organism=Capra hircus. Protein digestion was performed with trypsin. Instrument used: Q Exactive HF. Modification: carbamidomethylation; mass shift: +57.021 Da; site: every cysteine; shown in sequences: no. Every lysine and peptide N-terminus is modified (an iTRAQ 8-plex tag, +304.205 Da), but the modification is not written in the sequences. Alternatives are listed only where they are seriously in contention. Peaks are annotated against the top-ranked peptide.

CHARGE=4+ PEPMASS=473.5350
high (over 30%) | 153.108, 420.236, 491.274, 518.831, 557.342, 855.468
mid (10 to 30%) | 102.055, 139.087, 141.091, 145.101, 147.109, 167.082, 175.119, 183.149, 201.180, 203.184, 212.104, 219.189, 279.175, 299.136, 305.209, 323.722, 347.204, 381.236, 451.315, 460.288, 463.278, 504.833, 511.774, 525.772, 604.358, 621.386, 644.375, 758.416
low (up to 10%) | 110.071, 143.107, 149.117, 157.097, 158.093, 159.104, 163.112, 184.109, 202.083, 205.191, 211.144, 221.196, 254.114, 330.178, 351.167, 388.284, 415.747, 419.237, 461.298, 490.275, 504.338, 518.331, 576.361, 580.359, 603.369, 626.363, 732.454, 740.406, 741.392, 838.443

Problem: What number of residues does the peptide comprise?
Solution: Peptide length = 12 residues.

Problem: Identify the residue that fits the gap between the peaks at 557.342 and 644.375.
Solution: The gap comes to 87.033. The residue that fits is serine (S), residue mass 87.032.

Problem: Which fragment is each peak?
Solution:
* 175.119 = y1 +R
* 347.204 = y3 +TA
* 460.288 = y4 +L
* 557.342 = y5 +P
* 279.175 = y5^2
* 644.375 = y6 +S
* 758.416 = y7 +N
* 855.468 = y8 +P
* 420.236 = b1 +D
* 491.274 = b2 +A
* 604.358 = b3 +L
* 518.831 = b4^2 +K
* 158.093 = y1-17
* 330.178 = y3-17
* 626.363 = y6-18
* 740.406 = y7-18
* 741.392 = y7-17
* 838.443 = y8-17
* 419.237 = y8-18^2
* 463.278 = a2
* 576.361 = a3
* 183.149 = int. PL-28
* 184.109 = int. PN-28
* 202.083 = int. NS
* 211.144 = int. PL
* 212.104 = int. PN
* 299.136 = int. PNS

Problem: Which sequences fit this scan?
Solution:
#1 DALKPNSPLTAR (99%)